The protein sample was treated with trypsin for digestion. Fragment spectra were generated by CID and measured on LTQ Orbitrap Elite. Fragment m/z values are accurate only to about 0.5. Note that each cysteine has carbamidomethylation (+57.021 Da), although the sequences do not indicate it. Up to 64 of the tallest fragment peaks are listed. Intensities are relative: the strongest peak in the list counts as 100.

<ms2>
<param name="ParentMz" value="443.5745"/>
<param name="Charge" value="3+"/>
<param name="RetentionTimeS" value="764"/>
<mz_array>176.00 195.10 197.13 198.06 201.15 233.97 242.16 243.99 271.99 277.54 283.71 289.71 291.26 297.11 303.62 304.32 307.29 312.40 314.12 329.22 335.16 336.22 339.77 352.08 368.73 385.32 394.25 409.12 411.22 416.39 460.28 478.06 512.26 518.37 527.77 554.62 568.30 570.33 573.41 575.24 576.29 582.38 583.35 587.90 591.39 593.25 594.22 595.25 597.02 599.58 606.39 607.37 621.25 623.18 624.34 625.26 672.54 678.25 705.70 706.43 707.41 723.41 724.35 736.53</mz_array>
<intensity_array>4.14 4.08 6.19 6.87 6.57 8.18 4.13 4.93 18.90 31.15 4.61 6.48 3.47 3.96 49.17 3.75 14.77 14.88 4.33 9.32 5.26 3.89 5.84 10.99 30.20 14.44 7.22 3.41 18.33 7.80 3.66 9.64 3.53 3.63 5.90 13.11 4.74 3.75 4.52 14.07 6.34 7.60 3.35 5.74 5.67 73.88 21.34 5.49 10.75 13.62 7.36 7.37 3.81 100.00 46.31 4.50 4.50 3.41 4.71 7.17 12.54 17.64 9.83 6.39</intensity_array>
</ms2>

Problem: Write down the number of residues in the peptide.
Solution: 11 amino acid residues.

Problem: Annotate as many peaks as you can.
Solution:
- y3, 409.12
- y5, 623.18
- y5++, 312.40
- y6++, 368.73
- b2, 243.99
- b4, 478.06
- b5, 593.25
- b5-H2O, 575.24
- b5-H2O 13C, 576.29
- b5 13C, 594.22
- y5 13C, 624.34

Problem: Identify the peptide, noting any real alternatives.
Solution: SRSFDLLTPHR (confidence 95%)

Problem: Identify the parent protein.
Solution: Arf-GAP with Rho-GAP domain, ANK repeat and PH domain-containing protein 3 (ARAP3, Q8WWN8), residues 449 to 459.

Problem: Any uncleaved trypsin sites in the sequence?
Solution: Cleavage did not occur after R2; the total is 1.